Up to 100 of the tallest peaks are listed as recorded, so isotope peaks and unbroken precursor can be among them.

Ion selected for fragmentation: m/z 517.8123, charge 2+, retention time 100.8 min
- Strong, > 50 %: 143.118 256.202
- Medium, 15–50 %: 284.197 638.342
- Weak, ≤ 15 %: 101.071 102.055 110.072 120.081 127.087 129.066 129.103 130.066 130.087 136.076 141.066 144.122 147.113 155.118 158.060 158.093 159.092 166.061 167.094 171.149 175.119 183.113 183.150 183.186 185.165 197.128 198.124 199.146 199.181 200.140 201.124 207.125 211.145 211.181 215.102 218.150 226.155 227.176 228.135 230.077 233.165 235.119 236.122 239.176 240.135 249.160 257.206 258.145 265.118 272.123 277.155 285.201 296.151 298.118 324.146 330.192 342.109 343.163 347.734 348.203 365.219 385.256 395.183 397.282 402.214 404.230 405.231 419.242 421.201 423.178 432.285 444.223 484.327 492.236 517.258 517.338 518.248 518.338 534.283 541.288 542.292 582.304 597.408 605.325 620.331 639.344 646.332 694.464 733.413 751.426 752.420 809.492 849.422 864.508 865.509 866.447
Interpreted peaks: a1 (143.118) | a2 (256.202) | y5 (638.342) | b2 (284.197) | int(PH) (235.119) | y6 (751.426) | y3 (404.230) | y4 (541.288) | y1-18 (129.103) | y5 iso1 (639.344) | y2-18 (200.140) | a2 iso1 (257.206) | immonium H (110.072) | y1 (147.113) | int(HW) (324.146) | y7 (864.508) | a1 iso1 (144.122) | y7 iso1 (865.509) | y1-17 (130.087) | int(PHWA) (492.236) | y2 (218.150) | int(PHW) (421.201) | int(HW-28) (296.151) | int(PH-28) (207.125) | int(LPH) (348.203) | int(LP-28) (183.150) | y2-17 (201.124) | immonium W (159.092) | int(LP) (211.145) | y4 iso1 (542.292) | int(LL-28) (199.181) | b2 iso1 (285.201) | int(LPHW) (534.283) | y3 iso1 (405.231) | int(LL) (227.176) | int(PH) iso1 (236.122) | int(HWA) (395.183) | b3 (397.282)
Interpretation: [Carbamidomethyl]-LLLPHWAK
Confidence in the match: probable, 85%
Not ruled out: something unlisted - unlikely, 15%
Modified residues: carbamidomethylation on the N-terminus | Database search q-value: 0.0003 | Organism: Homo sapiens | Neutral mass: 1033.610 Da

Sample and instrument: Source species: Homo sapiens. The study evaluates tape stripping of the stratum corneum as a non-invasive way to profile the skin proteome in actinic keratosis. Tape strips from lesional and normal skin of five patients were analysed by label-free LC-MS/MS, each in two technical replicate injections. Recorded for this sample: material: skin stratum corneum (tape strip); clinical group: actinic keratosis lesion. The protease here was trypsin. MS2 spectra: HCD, acquired on Q Exactive.